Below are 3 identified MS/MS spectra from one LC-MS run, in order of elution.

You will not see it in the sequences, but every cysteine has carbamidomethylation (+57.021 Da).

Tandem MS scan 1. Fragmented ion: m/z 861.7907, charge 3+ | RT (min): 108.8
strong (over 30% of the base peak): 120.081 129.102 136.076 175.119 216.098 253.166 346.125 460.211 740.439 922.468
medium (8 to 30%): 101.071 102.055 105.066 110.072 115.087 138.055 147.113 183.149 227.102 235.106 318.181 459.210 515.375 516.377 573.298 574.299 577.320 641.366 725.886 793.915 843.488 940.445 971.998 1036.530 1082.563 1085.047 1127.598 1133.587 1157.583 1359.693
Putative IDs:
#1 LRLEEVGAERAPEYTEPLGGLQR, fairly high
Calculated monoisotopic mass: 2582.3453 Da; Precursor error: +1.9 ppm; Bonds covered: 10 of 22; Protein: Breast cancer metastasis-suppressor 1 (BRMS1, Q9HCU9); Protein's organism: Homo sapiens; Stretches of unproven order: L1-R2, L3-E4, G7-E9, P12-E13, Y14-E16, P17-Q22
Marked peaks:
m/z 101.071: imm(Q)
m/z 102.055: imm(E)
m/z 136.076: imm(Y)
m/z 175.119: y1
m/z 227.102: int(PE)
m/z 253.166: b2-NH3
m/z 577.320: b10(2+)
m/z 641.366: b5
m/z 725.886: b13(2+)
m/z 740.439: b6
m/z 793.915: y14(2+)
m/z 922.468: b16(2+)
m/z 971.998: y18(2+)
m/z 1036.530: y19(2+)
m/z 1133.587: y10
m/z 1157.583: y21(2+)
m/z 1359.693: y12

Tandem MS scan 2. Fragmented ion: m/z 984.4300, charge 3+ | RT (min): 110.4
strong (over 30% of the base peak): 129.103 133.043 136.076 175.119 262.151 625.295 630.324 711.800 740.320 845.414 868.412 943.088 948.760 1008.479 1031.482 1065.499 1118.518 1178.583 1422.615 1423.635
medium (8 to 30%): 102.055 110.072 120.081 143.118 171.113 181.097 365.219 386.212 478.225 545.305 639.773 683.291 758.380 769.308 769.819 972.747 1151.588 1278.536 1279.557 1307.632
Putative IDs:
#1 (ac)-QPAIMPGQSYGLEDGSCSYKDFSESR, fairly high
Calculated monoisotopic mass: 2950.2749 Da; Precursor error: -2.3 ppm; Bonds covered: 12 of 25; Protein: Heterogeneous nuclear ribonucleoprotein L (HNRNPL, P14866); Protein's organism: Homo sapiens; Stretches of unproven order: Q1-E13, S23-E24
Marked peaks:
m/z 102.055: imm(E)
m/z 120.081: imm(F)
m/z 133.043: imm(C(cam))
m/z 136.076: imm(Y)
m/z 143.118: int(GL-CO)
m/z 171.113: int(GL)
m/z 175.119: y1
m/z 262.151: y2
m/z 478.225: y4
m/z 625.295: y5
m/z 639.773: y10(2+)
m/z 683.291: y11(2+)
m/z 711.800: y12(2+)
m/z 740.320: y6
m/z 769.308: y13(2+)
m/z 868.412: y7
m/z 1031.482: y8
m/z 1118.518: y9
m/z 1278.536: y10
m/z 1422.615: y12

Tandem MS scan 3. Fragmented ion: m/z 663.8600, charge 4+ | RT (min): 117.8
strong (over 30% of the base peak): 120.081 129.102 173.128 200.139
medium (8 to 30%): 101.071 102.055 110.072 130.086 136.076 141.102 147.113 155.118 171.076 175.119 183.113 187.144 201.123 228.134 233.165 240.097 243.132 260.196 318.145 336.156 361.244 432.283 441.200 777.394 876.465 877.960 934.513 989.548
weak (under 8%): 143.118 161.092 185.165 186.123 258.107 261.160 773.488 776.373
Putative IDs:
#1 NIQSLEVIGKGTHCNQVEVIATLK isolated at M+1, fairly high
Calculated monoisotopic mass: 2650.4112 Da; Bonds covered: 7 of 23; Protein: Platelet basic protein (PPBP, P02775); Protein's organism: Homo sapiens; Stretches of unproven order: N1-I2, Q3-V7, G9-I20
Marked peaks:
m/z 101.071: imm(Q)
m/z 102.055: imm(E)
m/z 110.072: imm(H)
m/z 129.102: y1-H2O
m/z 130.086: y1-NH3
m/z 147.113: y1
m/z 200.139: a2
m/z 228.134: b2
m/z 260.196: y2
m/z 361.244: y3
m/z 432.283: y4
m/z 877.960: y16(2+)
m/z 934.513: y17(2+)

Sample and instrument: The biological material was derived from Homo sapiens. Sample conditions: material: peripheral blood mononuclear cells; treatment: inflammatory stimulation; extract: nuclear proteins; method: Q Exactive LC-MS/MS. The peptides result from digestion with trypsin. Fragmentation mode: HCD.